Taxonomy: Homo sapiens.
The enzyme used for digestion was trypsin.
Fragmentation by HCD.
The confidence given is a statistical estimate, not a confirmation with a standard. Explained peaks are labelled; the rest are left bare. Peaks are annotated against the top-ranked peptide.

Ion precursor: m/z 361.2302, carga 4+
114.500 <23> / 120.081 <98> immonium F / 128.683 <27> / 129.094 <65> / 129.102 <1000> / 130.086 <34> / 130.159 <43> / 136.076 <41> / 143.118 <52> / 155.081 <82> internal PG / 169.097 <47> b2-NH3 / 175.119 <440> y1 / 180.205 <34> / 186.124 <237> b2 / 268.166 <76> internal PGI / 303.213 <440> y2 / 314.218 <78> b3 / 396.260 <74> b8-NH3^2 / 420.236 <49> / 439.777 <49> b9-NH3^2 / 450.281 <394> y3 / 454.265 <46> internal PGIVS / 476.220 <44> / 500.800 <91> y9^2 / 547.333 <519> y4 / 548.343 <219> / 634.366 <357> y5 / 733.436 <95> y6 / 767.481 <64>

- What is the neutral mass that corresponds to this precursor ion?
  With 1.00728 as the proton mass, (m/z − 1.00728) × 4 = 1440.892 Da.

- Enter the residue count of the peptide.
  13 residues long.

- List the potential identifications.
  KGKKPGIVSPFKR (prob. 99%)

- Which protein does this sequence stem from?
  Cerebral cavernous malformations 2 protein (CCM2, Q9BSQ5), residues 7 to 19.